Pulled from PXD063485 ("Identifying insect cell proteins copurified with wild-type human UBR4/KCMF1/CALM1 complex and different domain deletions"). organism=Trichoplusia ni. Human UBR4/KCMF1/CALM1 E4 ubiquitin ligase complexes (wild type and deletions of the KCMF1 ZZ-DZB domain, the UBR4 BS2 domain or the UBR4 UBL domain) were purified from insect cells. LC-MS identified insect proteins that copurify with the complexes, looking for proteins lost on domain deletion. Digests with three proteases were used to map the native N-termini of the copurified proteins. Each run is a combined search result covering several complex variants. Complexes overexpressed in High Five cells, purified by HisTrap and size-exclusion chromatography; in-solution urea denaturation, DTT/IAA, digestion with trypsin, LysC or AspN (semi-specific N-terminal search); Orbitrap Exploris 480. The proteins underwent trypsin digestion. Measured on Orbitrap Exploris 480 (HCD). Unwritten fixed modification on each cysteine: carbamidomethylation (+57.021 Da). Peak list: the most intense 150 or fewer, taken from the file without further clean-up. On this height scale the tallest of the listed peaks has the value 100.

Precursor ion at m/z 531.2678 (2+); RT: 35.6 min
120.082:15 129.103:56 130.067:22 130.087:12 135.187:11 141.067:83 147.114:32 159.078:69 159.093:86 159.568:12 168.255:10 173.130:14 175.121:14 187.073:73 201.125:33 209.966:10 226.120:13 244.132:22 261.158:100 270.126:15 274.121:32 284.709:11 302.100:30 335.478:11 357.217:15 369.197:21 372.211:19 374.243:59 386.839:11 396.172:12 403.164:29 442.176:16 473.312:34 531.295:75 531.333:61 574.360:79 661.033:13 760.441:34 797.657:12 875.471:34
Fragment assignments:
  147.114 y(1)
  261.158 y(2)
  374.243 y(3)
  473.312 y(4)
  574.360 y(5)
  760.441 y(6)
  875.471 y(7)
  187.073 b(2)
  302.100 b(3)
  129.103 y(1)-H2O
  130.087 y(1)-NH3
  244.132 y(2)-NH3
  357.217 y(3)-NH3
  372.211 y(6)-NH3++
  159.078 a(2)
  173.130 int TV-CO
  201.125 int TV
  403.164 int DWT
  159.093 immonium W
Ranking:
1. ADDWTVINK, probability 99%
Modified residues: none
Calculated monoisotopic mass: 1060.5189 Da
Share of listed intensity explained: 63%
Cleavages seen: 7 of 8
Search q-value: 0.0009
Protein: Sequestosome-1-like isoform X1 (LOC113496361, A0A7E5VT66)
Location: 419-427
Protein's organism: Trichoplusia ni
Measured neutral mass: 1060.521 Da